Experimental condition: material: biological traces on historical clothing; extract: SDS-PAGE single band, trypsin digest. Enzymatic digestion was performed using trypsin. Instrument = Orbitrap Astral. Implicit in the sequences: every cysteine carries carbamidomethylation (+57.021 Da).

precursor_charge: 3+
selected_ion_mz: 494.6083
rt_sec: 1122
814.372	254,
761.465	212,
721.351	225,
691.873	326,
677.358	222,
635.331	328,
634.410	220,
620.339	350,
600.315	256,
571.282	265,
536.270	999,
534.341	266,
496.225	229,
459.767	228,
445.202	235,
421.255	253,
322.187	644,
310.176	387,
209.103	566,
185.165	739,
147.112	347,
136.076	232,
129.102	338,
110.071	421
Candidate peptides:
* VIAHLVQANPEYK	very high
Modified residues: none; Elemental formula: C68H108N18O19; Share of listed intensity explained: 74%; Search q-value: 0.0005
Fragment assignments:
* 147.112 = y1
* 310.176 = y2
* 536.270 = y4
* 721.351 = y6
* 635.331 = y11++
* 691.873 = y12++
* 421.255 = b4
* 534.341 = b5
* 761.465 = b7
* 129.102 = y1-H2O
* 185.165 = a2
* 209.103 = int(AH)
* 322.187 = int(IAH)
* 110.071 = H immonium
* 136.076 = Y immonium